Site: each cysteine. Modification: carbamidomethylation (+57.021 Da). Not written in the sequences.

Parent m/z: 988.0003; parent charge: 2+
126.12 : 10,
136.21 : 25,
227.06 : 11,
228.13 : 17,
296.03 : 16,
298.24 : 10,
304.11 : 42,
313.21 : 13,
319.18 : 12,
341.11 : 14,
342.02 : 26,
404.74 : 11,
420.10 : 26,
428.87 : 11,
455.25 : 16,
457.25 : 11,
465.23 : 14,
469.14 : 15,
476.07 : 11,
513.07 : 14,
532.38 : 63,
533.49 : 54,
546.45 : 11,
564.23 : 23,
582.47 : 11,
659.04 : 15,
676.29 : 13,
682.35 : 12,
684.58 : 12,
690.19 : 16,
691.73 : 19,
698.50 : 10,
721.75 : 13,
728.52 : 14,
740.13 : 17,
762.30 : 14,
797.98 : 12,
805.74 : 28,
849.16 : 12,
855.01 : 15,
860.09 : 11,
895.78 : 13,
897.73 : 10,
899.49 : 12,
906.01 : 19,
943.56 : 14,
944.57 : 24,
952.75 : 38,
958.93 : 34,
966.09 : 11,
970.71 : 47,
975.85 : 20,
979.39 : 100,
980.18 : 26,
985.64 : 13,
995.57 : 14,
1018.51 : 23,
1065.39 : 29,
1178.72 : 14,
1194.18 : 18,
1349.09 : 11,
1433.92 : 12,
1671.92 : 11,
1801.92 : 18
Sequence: KALLAIANDESREMEER
Probability correct: 0.90
Mods: none; Monoisotopic mass: 1973.9840 Da; Precursor mass error: +1.0 ppm; Matched intensity: 23%; Bond coverage: 6 of 16; Protein match: Small ribosomal subunit protein uS14 (rpsN, A9W4S7); Observed mass: 1973.986 Da; Order taken from the database: K1-L3, L4-A5, I6-D9, E10-S11, R12-E13, M14-E15, E16-R17
Identified fragments: 304.11 = y2 | 564.23 = y4 | 849.16 = y6 | 1065.39 = y8 | 740.13 = y12++ | 313.21 = b3 | 1671.92 = b15 | 676.29 = y5-NH3 | 296.03 = b3-NH3 | 582.47 = a6 | 979.39 = precursor-H2O++

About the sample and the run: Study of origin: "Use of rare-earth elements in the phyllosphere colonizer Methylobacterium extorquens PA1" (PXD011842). Sample organism: Methylorubrum extorquens PA1. The sample: strain: PA1; material: bacterial cells. Enzyme: trypsin. Note that the data were acquired on Orbitrap Fusion with HCD fragmentation. Fragment tolerance: 0.5 m/z.